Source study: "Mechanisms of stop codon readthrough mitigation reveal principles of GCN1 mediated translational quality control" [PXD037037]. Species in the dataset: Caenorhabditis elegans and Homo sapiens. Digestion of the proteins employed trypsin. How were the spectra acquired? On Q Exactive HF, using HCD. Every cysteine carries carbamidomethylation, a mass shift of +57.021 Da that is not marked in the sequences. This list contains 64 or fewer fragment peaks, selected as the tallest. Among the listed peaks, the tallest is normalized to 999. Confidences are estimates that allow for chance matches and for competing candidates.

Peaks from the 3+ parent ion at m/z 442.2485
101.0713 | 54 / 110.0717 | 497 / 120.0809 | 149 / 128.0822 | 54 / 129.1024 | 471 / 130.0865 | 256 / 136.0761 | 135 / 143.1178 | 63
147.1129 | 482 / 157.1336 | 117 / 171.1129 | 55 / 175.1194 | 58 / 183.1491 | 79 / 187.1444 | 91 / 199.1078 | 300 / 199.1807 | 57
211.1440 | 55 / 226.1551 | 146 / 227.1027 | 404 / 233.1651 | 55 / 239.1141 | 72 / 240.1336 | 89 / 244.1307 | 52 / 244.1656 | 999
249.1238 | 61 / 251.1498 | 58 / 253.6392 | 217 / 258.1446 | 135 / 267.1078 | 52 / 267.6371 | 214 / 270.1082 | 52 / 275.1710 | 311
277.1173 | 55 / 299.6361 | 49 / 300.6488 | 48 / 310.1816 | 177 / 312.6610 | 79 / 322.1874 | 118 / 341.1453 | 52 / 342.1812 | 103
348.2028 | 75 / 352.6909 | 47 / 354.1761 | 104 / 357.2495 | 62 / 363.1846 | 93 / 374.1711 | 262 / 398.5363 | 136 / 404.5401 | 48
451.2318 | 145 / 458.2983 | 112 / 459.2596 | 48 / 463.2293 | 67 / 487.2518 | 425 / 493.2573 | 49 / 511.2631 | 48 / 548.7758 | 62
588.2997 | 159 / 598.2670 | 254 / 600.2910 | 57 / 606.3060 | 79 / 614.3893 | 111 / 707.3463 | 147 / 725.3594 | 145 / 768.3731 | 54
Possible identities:
  ALHEM[Oxidation]IGVTLPK - near certain, 99%
Explained intensity: 44%
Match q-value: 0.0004
Source protein: Sodium- and chloride-dependent betaine transporter (snf-3, G5EBN9)
Protein positions: 480-491
Protein's organism: Caenorhabditis elegans
Observed mass: 1323.724 Da
Fragment annotation:
147.1129 → y1 +K
244.1656 → y2 +P
357.2495 → y3 +L
458.2983 → y4 +T
614.3893 → y6 +GV
322.1874 → b3 +ALH
451.2318 → b4 +E
598.2670 → b5 +M[Oxidation]
299.6361 → b5^2
768.3731 → b7 +IG
129.1024 → y1-H2O
130.0865 → y1-NH3
226.1551 → y2-H2O
157.1336 → a2
240.1336 → internal-GVT-H2O
258.1446 → internal-GVT
110.0717 → imm(H)
Another precursor seems to contribute: IPEFIHTPDGAK, charge 3, m/z 442.24; its peaks: b2 211.1440, y3 275.1710, y5 487.2518, y6 588.2997, y7 725.3594